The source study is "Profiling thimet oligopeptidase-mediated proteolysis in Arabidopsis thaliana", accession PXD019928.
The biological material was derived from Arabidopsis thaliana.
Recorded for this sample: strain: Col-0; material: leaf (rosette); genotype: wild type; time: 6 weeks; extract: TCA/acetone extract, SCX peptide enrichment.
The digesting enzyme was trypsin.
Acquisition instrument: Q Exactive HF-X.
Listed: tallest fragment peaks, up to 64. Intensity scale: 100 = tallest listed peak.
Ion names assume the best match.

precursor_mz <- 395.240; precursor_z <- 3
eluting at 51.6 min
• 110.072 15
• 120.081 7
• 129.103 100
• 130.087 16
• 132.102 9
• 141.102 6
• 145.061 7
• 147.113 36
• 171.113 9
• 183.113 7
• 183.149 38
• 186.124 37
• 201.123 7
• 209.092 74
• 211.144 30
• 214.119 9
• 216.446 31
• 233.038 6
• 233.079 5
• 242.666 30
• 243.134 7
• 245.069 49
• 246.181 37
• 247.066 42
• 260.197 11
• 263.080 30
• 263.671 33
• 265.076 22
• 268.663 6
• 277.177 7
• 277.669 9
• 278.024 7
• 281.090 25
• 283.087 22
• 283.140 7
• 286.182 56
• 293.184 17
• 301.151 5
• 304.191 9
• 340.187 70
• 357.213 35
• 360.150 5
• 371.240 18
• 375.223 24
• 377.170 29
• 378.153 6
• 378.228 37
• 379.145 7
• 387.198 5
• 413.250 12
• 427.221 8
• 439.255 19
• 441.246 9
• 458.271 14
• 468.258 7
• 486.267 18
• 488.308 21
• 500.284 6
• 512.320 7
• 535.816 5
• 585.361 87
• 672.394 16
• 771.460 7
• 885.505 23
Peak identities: 129.103 (y1-H2O), 130.087 (y1-NH3), 141.102 (b3-H2O(2+)), 147.113 (y1), 171.113 (b2), 246.181 (y2), 283.140 (internal NVS-H2O), 293.184 (y5(2+)), 301.151 (internal NVS), 340.187 (internal PIE), 357.213 (y3-H2O), 375.223 (y3), 413.250 (b4), 427.221 (internal SPIE), 439.255 (internal PIEV), 488.308 (y4), 512.320 (b5), 535.816 (y10(2+)), 585.361 (y5), 672.394 (y6), 771.460 (y7), 885.505 (y8)
Proposed sequence: IGKNVSPIEVK (high)
Mods: none; Chemical formula: C53H94N14O16; Monoisotopic mass: 1182.6972 Da; Backbone bonds with an ion: 10 of 10; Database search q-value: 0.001; Peptide ends: one end was not made by the enzyme; Order not shown by the fragments: none